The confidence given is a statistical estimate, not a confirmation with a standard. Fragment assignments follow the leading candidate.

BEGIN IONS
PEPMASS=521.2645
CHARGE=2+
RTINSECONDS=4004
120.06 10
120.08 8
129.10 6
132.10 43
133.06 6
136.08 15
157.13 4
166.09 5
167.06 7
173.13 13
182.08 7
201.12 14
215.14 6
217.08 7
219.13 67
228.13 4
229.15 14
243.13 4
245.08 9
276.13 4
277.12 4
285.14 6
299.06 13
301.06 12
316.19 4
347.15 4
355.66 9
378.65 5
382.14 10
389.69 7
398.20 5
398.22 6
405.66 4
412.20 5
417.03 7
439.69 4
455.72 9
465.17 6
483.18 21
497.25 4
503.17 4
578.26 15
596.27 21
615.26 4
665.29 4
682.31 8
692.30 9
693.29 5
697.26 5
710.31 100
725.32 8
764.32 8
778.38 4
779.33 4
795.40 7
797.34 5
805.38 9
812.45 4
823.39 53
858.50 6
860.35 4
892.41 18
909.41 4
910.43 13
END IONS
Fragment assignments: y1 +L = 132.10, y2 +S = 219.13, b2 +DE = 245.08, b3 +H = 382.14, b4 +T = 483.18, b5 +I = 596.27, b6 +N = 710.31, b6++ = 355.66, b7 +I = 823.39, b7++ = 412.20, b8 +S = 910.43, b8++ = 455.72, y2-H2O = 201.12, b4-H2O = 465.17, b5-H2O = 578.26, b6-H2O = 692.30, b6-NH3 = 693.29, b6-NH3++ = 347.15, b7-H2O = 805.38, b8-H2O = 892.41, a2 = 217.08, a6 = 682.31, a7 = 795.40, internal-TI = 215.14, internal-IN = 228.13
Likeliest peptide: DEHTINISL, almost certain, 99%
Mods: none; Monoisotopic mass: 1040.5138 Da; Intensity explained: 66%; Backbone bonds with an ion: 7 of 8; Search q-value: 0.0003; Source protein: Prolow-density lipoprotein receptor-related protein 1 (LRP1, Q07954); Residues: 269-277; Measured neutral mass: 1040.514 Da

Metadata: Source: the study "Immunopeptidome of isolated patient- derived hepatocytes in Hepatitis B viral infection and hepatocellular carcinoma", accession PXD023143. Derived from Homo sapiens. Sample details: extract: HLA-I bound peptides (immunoprecipitation). These are peptides measured without any protease digest. These are HCD spectra acquired on Orbitrap Fusion Lumos.